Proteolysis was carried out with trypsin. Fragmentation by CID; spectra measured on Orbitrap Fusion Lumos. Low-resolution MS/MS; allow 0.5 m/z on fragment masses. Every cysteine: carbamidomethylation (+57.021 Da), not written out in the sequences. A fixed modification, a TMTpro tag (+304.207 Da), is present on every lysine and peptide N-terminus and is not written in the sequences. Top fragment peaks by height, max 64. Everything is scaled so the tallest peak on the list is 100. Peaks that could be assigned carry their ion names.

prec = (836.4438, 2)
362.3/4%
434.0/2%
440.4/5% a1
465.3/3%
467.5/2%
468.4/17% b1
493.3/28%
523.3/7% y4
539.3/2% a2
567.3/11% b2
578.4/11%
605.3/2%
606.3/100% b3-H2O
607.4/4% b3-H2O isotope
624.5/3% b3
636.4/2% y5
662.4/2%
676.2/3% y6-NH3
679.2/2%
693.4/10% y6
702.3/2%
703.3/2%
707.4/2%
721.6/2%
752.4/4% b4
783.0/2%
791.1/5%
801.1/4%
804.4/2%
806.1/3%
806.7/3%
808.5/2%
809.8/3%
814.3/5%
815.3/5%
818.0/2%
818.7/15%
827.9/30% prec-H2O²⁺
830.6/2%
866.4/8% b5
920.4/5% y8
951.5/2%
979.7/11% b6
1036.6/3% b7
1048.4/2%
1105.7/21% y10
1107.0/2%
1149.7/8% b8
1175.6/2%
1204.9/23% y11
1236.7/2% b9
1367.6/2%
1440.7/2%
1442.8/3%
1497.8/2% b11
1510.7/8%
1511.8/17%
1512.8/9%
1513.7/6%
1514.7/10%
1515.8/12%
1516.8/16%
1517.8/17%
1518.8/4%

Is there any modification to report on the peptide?
No modifications to list.

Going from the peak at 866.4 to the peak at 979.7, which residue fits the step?
A gap of 113.3 fits leucine or isoleucine (L/I), residue mass 113.1.

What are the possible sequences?
YVGQNIGLSTCR
Confidence in the match: 99%
Other contenders: nothing close

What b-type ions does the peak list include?
b1, b2, b3, b4, b5, b6, b7, b8, b9 and b11.

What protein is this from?
NmrA-like family domain-containing protein 1 (NMRAL1, Q9HBL8), residues 207 to 218.

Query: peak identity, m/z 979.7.
The ion b6 gives the peak at m/z 979.7; it corresponds to the first 6 residues (YVGQNI), charge 1+.

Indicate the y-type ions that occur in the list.
y4, y5, y6, y8, y10 and y11.